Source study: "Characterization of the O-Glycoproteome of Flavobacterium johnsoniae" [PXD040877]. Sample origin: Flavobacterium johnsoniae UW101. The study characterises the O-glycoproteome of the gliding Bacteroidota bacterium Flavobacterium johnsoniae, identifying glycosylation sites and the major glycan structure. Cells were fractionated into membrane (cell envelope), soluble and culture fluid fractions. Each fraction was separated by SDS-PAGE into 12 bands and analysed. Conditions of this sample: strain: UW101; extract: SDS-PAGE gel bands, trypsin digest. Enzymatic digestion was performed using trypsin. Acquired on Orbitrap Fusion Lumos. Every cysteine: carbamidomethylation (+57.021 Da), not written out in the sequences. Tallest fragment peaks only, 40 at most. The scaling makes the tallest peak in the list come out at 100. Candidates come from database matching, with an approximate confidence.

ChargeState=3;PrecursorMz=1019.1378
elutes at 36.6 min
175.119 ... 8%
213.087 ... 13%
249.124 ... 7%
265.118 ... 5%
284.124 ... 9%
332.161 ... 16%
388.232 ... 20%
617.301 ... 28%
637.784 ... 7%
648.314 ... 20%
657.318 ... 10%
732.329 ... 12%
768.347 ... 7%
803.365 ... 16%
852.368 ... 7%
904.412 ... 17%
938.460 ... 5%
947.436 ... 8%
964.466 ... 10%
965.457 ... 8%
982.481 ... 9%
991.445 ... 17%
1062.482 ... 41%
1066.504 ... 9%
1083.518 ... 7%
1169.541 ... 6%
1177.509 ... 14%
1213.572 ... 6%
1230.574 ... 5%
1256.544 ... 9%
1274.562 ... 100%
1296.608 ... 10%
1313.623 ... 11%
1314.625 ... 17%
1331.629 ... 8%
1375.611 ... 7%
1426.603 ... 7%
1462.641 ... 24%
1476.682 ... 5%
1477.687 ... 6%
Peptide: QTNTWHTITFTYVSTPDASTADNDVNR (prob. 99%)
Modified residues: none
Formula: C131H195N37O48
Protein: Candidate beta-1,3-glucanase Glycoside hydrolase family 16 (Fjoh_4177, A5FC91)
Position in protein: 841-867
Organism: Flavobacterium johnsoniae
Neutral mass: 3054.392 Da
Residues the ladder does not order: Q1-H6, T7-I8, F10-T11, Y12-V13, N23-D24, V25-N26
Peak labels: 1274.562 [y(12)], 1062.482 [y(10)], 617.301 [y(5)], 1462.641 [y(14)], 388.232 [y(3)], 1314.625 [b(11)-H2O iso1], 904.412 [y(8)], 991.445 [y(9)], 803.365 [y(7)], 1177.509 [y(11)], 213.087 [b(2)-NH3], 732.329 [y(6)], 1313.623 [b(11)-H2O], 964.466 [b(8)-H2O], 657.318 [b(11)-H2O²⁺], 1256.544 [y(12)-H2O], 284.124 [int PDA], 1066.504 [b(9)-NH3], 982.481 [b(8)], 965.457 [b(8)-NH3], 1331.629 [b(11)], 175.119 [y(1)], 1083.518 [b(9)], 1375.611 [y(13)], 768.347 [b(6)], 637.784 [y(12)²⁺], 852.368 [b(7)-NH3], 249.124 [int TF], 1213.572 [b(10)-NH3], 1477.687 [b(12)-NH3], 265.118 [int TY], 1476.682 [b(12)-H2O]